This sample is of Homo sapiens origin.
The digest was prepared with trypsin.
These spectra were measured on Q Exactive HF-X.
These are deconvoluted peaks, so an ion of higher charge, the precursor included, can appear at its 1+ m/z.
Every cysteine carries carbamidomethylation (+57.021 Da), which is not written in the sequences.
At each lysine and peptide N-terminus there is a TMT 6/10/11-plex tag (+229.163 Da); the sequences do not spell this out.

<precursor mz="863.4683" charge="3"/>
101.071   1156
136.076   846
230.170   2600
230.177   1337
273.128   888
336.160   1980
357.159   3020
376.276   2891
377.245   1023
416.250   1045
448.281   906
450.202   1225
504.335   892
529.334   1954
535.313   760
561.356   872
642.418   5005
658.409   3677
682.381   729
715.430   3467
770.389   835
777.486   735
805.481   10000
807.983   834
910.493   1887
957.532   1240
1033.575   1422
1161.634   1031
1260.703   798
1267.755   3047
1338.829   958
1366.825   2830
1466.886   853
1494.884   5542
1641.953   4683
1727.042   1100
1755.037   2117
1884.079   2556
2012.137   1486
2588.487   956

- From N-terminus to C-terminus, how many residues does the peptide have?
  It has 19 residues.

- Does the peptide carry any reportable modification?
  No modifications to list.

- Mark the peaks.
  376.276: y_1
504.335: y_2
561.356: y_3
658.409: y_4
715.430: y_5
957.532: y_8
416.250: b_1
529.334: b_2
642.418: b_3
805.481: b_4
1033.575: b_6
1161.634: b_7
1260.703: b_8
777.486: a_4
357.159: int(PMQ)
101.071: Imm-Q
136.076: Imm-Y
230.170: intact tag

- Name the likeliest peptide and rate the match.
  WLLYPMQVELEGGQGPGQK, 99%

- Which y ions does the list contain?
  y1, y2, y3, y4, y5 and y8.